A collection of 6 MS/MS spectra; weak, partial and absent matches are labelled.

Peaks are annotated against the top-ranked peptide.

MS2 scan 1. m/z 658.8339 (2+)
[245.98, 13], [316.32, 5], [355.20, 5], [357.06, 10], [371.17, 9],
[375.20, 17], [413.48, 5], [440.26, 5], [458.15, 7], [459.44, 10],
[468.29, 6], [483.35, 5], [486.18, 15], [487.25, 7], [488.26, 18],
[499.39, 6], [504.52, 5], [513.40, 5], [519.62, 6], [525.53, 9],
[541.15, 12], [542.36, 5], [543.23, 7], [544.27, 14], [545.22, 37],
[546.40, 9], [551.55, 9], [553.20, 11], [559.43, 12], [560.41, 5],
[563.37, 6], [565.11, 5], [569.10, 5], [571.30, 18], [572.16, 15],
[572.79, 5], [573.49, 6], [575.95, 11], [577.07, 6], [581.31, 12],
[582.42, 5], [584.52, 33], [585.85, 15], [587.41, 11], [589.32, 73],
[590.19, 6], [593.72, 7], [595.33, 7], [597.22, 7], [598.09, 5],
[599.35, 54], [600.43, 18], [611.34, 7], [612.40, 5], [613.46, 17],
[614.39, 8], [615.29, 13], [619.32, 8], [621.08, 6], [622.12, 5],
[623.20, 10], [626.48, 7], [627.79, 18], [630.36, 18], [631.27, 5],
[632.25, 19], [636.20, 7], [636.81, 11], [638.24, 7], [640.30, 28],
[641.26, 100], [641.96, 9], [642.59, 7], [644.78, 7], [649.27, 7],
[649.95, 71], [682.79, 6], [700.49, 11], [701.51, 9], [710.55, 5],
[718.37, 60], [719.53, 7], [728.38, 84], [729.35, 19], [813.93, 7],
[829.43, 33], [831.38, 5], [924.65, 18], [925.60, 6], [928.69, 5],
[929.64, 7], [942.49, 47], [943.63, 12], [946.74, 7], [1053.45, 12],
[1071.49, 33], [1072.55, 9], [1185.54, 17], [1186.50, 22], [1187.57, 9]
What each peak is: y3 375.20; y4 488.26; y5 589.32; y6 718.37; y7 831.38; b4 371.17; b5 486.18; b6 599.35; b7 728.38; b8 829.43; b9 942.49; b10 1071.49; b11 1185.54; b5-H2O 468.29; b6-H2O 581.31; b10-H2O 1053.45; a5 458.15; y5-H2O or a6 571.30; prec-H2O^2 649.95; b5 13C 487.25; b6-H2O 13C 582.42; y5 13C 590.19; b6 13C 600.43; y6 13C 719.53; b7 13C 729.35; b9 13C 943.63; b10 13C 1072.55
Match: AGIEDIETLENL, 0.99
Modifications: none | Precursor neutral mass: 1315.653 Da | Stretches of unproven order: A1-E4

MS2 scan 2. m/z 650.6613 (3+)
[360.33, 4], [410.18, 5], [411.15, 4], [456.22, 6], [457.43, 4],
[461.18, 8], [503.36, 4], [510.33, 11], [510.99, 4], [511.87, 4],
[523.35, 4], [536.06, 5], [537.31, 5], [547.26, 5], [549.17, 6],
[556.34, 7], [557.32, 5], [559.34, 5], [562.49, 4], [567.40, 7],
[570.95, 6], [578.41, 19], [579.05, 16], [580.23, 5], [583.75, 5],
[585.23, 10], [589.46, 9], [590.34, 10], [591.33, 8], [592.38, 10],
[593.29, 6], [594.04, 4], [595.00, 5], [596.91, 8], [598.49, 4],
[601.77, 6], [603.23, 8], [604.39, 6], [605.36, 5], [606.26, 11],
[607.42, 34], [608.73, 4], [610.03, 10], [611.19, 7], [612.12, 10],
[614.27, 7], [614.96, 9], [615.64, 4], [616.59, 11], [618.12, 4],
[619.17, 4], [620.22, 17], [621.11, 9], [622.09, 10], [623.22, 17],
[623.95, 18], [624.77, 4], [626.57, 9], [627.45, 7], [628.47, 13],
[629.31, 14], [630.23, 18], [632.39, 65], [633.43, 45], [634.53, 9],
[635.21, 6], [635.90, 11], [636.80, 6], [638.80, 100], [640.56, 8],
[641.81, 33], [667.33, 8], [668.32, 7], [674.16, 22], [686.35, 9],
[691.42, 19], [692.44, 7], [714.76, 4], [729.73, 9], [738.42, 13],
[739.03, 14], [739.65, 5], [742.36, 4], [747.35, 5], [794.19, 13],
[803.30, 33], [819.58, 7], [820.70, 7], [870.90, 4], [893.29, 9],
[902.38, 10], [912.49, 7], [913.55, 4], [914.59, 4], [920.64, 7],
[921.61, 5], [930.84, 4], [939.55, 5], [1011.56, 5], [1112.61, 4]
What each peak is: y4 503.36; y5 590.34; y6 691.42; y7 819.58; y8 920.64; y9^2 510.33; y11^2 623.22; y12^2 674.16; y13^2 738.42; y14^2 803.30; y15^3 578.41; y16^3 607.42; b5 603.23; b11^2 630.23; b5-H2O 585.23; b6-H2O 686.35; y6 13C 692.44; y8 13C 921.61
Match: ESKEETPEVTKTSQVEK selected as M+1, 0.99
Modifications: none | Precursor neutral mass: 1948.962 Da (M+1 peak) | Stretches of unproven order: P7-E8, Q14-K17

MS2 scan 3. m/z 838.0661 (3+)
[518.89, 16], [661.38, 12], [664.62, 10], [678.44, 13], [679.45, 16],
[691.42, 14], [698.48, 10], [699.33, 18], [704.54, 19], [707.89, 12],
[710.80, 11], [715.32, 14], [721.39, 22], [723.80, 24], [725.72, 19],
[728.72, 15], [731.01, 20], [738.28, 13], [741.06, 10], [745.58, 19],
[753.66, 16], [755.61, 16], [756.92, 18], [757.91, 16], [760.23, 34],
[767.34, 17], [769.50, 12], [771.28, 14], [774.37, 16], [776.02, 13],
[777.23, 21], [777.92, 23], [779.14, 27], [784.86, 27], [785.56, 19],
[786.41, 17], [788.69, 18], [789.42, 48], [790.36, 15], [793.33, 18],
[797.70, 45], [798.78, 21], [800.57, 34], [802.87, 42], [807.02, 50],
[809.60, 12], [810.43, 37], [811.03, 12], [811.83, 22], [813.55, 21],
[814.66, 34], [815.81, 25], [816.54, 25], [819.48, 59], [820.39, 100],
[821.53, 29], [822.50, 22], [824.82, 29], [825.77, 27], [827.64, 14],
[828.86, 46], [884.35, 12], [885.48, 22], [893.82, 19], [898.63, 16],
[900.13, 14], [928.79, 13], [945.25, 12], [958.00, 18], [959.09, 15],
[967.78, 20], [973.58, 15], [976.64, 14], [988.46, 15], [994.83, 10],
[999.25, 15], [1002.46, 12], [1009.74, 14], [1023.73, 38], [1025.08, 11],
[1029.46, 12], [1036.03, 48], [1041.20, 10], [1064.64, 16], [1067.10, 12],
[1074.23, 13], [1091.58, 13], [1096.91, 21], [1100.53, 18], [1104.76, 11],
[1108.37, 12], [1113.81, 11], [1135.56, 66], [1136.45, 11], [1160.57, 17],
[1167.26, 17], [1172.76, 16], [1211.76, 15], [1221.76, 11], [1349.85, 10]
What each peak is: none
Match: unidentified
Precursor neutral mass: 2511.176 Da

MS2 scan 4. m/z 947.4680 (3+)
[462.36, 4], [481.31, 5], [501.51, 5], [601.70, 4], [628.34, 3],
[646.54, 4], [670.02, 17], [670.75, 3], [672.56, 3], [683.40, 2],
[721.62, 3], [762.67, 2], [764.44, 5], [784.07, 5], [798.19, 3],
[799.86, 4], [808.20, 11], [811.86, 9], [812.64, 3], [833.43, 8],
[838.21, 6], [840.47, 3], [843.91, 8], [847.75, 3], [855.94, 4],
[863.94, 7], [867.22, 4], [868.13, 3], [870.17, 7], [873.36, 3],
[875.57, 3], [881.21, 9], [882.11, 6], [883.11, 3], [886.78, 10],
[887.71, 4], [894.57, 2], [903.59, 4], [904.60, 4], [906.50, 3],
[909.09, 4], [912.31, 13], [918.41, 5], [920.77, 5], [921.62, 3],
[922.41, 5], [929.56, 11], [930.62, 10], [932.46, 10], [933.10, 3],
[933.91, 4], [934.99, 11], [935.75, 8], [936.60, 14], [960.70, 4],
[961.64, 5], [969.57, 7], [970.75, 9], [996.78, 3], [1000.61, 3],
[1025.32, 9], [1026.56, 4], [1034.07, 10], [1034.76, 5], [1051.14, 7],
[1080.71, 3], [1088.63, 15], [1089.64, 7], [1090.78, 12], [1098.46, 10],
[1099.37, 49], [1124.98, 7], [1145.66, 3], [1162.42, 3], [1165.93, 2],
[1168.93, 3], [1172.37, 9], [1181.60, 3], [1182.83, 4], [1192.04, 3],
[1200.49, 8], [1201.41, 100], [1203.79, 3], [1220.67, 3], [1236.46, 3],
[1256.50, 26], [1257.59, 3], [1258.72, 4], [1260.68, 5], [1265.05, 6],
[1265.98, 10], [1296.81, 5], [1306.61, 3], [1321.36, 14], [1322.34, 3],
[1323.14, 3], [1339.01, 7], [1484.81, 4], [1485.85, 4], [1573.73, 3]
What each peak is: y4 462.36; y9 1088.63; y10 1201.41; y11^2 670.02; y15^2 912.31; y16^2 969.57; y17^2 1034.07; y19^2 1172.37; y20^2 1200.49; y22^2 1321.36; y22^3 881.21; b14-NH3^2 or b14-H2O^2 811.86; y18^2 or b18^2 1098.46; y9 13C 1089.64
Match: QALQGFEEDEELIHIQQWALTEGR, 0.99
Modifications: none | Precursor neutral mass: 2839.382 Da | Stretches of unproven order: Q1-A2, L3-Q4, F6-E7, E10-I13, Q16-L20, T21-R24

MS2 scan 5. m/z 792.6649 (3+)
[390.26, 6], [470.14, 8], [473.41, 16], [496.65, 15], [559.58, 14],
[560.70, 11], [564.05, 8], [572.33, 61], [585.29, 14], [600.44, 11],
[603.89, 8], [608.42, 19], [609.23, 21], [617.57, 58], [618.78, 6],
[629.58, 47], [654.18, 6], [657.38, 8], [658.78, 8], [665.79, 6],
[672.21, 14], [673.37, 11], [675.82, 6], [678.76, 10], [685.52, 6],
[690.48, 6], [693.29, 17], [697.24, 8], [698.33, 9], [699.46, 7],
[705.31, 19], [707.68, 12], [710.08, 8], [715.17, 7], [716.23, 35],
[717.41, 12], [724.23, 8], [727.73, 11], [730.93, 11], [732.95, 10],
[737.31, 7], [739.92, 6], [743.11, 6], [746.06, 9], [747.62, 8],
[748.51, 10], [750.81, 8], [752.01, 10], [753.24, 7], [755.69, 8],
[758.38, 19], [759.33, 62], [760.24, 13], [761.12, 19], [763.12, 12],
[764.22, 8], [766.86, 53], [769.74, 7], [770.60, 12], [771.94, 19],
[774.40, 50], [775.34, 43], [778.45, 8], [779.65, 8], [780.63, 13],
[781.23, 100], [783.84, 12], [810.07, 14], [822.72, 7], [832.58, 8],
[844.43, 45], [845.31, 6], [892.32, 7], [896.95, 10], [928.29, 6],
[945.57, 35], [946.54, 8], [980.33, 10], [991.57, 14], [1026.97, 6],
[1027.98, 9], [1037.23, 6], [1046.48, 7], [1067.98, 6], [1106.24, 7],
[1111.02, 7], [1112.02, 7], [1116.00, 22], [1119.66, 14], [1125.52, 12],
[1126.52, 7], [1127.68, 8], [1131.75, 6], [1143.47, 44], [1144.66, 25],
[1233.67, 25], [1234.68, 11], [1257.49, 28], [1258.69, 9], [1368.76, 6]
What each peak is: y5 759.33; y6 945.57; y6^2 473.41; y7 1046.48; y8 1143.47; y8^2 572.33; y9 1257.49; y9^2 629.58; y10^2 693.29; y11^2 766.86; b7 844.43; b8 991.57; b9 1119.66; b10 1233.67; b10^2 617.57; b11^2 665.79; y6-NH3 928.29; y8-H2O 1125.52; b6-H2O 698.33; b10-H2O^2 608.42; b6 or b12^2 716.23; y5 13C 760.24; b7 13C 845.31; y6 13C 946.54; y8 13C 1144.66; b10 13C 1234.68
Match: HSFQDTQFQNPTWC(+57.02)DYC(+71.04)K, 0.70; other, 0.30
Precursor neutral mass: 2374.973 Da

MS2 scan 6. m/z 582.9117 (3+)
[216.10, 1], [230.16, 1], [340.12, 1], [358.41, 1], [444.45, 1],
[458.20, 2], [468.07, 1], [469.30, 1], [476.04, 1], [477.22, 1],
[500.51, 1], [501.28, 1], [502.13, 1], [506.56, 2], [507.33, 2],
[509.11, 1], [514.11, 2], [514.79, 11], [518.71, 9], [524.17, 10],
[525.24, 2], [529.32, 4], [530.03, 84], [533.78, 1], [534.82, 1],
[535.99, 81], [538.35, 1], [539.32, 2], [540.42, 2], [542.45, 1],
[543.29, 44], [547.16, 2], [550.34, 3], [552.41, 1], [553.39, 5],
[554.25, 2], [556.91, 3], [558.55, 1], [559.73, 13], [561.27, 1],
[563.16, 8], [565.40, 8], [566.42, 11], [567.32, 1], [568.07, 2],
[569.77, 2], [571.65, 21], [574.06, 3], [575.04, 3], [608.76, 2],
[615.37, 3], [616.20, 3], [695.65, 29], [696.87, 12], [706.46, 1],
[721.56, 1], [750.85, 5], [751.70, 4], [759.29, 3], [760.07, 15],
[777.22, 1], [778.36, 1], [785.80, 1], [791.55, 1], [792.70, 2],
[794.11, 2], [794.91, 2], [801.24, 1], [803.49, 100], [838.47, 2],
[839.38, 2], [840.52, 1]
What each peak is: y4 543.29; y9^2 615.37; y10^2 695.65; y12^3 535.99; y13^3 559.73
Match: AASQC(+57.02)MFC(+71.04)AYVC(+57.02)HK, 0.70; other, 0.30
Precursor neutral mass: 1745.713 Da

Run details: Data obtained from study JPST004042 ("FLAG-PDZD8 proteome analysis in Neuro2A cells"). The material is from Mus musculus. Protease: trypsin. What were the spectra measured on? LTQ Orbitrap. Fragments were measured at unit resolution, so match them within 0.5 m/z.